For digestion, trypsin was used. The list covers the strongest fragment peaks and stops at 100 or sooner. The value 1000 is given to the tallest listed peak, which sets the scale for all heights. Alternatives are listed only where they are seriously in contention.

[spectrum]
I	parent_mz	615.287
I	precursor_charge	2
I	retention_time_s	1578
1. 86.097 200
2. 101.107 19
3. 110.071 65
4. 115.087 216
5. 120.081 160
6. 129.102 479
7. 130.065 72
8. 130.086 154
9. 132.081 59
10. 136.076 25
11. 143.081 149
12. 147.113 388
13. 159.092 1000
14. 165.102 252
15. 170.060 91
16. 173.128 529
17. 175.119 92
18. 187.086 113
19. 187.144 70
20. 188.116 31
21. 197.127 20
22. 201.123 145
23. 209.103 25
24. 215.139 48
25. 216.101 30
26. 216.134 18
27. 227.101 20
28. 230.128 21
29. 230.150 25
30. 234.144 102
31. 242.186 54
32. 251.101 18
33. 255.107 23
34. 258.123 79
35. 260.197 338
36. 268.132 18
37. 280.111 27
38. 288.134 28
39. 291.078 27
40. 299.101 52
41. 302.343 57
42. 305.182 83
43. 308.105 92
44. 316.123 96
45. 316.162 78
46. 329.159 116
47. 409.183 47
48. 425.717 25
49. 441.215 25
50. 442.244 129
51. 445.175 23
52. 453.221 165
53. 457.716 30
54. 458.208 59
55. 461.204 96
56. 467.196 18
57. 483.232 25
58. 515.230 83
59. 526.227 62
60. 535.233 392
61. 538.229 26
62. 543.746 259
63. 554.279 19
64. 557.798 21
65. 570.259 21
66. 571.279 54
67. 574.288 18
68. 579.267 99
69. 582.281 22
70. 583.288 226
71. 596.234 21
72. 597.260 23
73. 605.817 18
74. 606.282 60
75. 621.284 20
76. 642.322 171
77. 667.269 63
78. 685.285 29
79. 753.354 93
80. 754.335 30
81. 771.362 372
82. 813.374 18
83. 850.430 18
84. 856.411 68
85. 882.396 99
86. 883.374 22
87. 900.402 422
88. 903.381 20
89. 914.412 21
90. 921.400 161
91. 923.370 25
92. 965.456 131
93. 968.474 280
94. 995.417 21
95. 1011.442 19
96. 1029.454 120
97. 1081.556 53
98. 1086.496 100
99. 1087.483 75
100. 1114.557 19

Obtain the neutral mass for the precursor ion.
Neutral mass: 1228.559 Da; formula: (m/z − 1.00728) × 2.

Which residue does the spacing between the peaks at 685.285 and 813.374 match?
Gap: 128.089 | Match: lysine (K) | Residue mass: 128.095

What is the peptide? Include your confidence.
SIDTKEDFM(+15.99)K [good, 90%]

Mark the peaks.
86.097 is immonium L/I, 101.107 is immonium K, 120.081 is immonium F, 129.102 is y1-H2O, 130.086 is y1-NH3, 147.113 is y1, 173.128 is a2, 201.123 is b2, 230.150 is y2-CH4SO, 329.159 is b6-NH3^2, 425.717 is y7-CH4SO^2, 441.215 is y3, 457.716 is y7^2, 483.232 is y8-CH4SO^2, 515.230 is y8^2, 538.229 is y4-H2O, 583.288 is parent-CH4SO^2, 606.282 is parent-H2O^2, 621.284 is y5-CH4SO, 667.269 is y5-H2O, 685.285 is y5, 813.374 is y6, 850.430 is y7-CH4SO, 965.456 is y8-CH4SO, 1011.442 is y8-H2O, 1029.454 is y8

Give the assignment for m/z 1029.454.
Ion y8 is the peak at m/z 1029.454: the last 8 residues (DTKEDFMK), charge 1+.

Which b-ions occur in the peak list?
b2.